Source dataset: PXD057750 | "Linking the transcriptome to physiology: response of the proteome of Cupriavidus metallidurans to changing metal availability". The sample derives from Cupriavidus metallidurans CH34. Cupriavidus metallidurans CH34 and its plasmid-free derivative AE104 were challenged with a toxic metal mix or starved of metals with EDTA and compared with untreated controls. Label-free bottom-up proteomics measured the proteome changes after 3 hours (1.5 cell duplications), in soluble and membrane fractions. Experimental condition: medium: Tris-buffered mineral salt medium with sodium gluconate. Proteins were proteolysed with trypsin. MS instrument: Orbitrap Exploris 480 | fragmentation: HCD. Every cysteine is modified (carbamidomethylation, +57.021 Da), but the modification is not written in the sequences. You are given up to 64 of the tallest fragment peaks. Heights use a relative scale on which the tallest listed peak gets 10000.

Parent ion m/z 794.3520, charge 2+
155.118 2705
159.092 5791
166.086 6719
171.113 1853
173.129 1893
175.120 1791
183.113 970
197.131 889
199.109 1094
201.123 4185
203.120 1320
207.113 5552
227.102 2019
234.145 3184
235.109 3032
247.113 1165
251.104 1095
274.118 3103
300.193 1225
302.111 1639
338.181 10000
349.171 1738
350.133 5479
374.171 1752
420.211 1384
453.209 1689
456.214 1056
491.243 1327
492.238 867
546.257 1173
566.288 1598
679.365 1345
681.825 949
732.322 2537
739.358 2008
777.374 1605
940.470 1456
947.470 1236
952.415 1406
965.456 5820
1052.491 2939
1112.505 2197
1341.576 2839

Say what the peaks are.
159.092 [Imm-W], 207.113 [a2], 234.145 [y2], 235.109 [b2], 349.171 [y3], 350.133 [b3], 374.171 [int(PEF)], 420.211 [y4], 491.243 [y5], 546.257 [int(PEFTA)], 739.358 [y7], 965.456 [y9], 1052.491 [y10]

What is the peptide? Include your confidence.
YADWSPEFTAAN[Deamidated]SK [0.99]

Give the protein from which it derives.
UPF0246 protein Rmet_0978 (Rmet_0978, Q1LPR2), residues 64 to 77.